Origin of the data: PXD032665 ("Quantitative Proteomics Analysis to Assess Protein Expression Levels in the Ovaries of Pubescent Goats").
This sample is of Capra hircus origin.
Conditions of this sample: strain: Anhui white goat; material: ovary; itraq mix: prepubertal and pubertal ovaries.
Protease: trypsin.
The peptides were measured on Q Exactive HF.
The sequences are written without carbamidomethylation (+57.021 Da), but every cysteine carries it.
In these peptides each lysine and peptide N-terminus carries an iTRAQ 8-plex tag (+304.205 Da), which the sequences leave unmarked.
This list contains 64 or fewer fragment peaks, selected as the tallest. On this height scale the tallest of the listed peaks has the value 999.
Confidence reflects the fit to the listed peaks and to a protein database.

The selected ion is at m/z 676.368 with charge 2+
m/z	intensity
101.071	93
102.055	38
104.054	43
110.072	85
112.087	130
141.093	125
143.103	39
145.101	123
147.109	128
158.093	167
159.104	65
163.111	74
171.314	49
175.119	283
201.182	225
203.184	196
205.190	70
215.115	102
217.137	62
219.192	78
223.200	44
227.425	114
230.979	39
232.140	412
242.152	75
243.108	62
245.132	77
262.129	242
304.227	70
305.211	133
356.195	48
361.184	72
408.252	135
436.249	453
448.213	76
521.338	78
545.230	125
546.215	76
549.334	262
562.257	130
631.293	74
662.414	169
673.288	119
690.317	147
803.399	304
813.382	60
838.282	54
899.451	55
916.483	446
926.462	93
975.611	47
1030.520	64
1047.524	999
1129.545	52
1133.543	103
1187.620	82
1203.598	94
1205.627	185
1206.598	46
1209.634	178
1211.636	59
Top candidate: MLLQNSEGR, firm
PTMs: only the fixed ones
Share of listed intensity explained: 49%
Backbone bonds with an ion: 8 of 8
Neutral mass: 1350.721 Da
Order taken from the database: none
Peaks accounted for:
101.071  immonium Q
102.055  immonium E
104.054  immonium M
112.087  immonium R-NH3
158.093  y1-NH3
175.119  y1
215.115  y2-NH3
232.140  y2
242.152  internal LQ
243.108  internal QN
305.211  intact tag
361.184  y3
408.252  a1
436.249  b1
448.213  y4
521.338  a2
545.230  y5-NH3
549.334  b2
562.257  y5
662.414  b3
673.288  y6-NH3
690.317  y6
803.399  y7
899.451  y8-NH3
916.483  y8